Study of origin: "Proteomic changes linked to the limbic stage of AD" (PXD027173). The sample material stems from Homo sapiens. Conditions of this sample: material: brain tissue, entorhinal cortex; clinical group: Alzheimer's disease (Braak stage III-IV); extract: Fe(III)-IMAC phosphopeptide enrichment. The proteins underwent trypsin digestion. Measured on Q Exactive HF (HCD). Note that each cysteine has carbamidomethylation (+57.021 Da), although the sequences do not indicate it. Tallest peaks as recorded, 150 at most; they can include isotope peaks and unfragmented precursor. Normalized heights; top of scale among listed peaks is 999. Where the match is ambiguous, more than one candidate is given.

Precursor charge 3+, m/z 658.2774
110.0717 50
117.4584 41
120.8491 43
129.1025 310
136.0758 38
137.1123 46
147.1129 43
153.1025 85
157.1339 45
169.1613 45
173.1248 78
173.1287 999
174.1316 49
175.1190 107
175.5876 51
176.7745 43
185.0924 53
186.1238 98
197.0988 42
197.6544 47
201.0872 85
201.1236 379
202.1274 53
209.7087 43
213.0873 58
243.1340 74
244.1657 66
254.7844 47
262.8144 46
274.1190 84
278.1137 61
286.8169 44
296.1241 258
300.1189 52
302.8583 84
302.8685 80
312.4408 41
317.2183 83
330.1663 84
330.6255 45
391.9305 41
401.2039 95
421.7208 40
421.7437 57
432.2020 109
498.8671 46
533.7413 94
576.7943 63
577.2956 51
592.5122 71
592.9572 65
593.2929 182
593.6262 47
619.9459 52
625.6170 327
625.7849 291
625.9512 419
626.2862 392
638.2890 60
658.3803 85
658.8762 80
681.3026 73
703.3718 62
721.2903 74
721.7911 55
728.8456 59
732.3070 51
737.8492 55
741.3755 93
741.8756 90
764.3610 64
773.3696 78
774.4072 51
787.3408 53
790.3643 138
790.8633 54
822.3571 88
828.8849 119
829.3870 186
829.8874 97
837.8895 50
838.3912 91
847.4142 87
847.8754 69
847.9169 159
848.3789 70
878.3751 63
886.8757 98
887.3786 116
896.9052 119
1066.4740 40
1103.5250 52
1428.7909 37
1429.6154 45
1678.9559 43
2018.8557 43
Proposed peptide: T(ph)PDSLEPSPLKES(ph)PCR, probability 0.90
Modifications: phosphorylation on T1 and phosphorylation on S13
Chemical formula: C76H127N21O34P2S
Monoisotopic mass: 1971.8050 Da
Precursor mass error: +2.7 ppm
Explained intensity: 34%
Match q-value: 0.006
Protein's organism: Homo sapiens
Precursor neutral mass: 1971.810 Da
Order not shown by the fragments: T1-P2, S4-E6, P7-S8, P9-S13, P14-C15
Interpreted peaks: 175.1190 = y1; 432.2020 = y3; 1066.4740 = y8; 533.7413 = y8++; 625.7849 = y10++; 790.3643 = y13++; 847.8754 = y14++; 576.7943 = y10-H3PO4++; 681.3026 = y11-H2O++; 737.8492 = y12-H2O++; 741.3755 = y13-H3PO4++; 847.4142 = y15-H3PO4++; 296.1241 = b3-H3PO4; 625.6170 = precursor-H3PO4+++; 300.1189 = int(PDS); 330.1663 = int(SLE); 577.2956 = y10-H3PO4++ isotope; 625.9512 = precursor-H3PO4+++ isotope; 626.2862 = precursor-H3PO4+++ 2nd isotope; 741.8756 = y13-H3PO4++ isotope; 790.8633 = y13++ isotope; 847.9169 = y15-H3PO4++ isotope; 848.3789 = y14++ isotope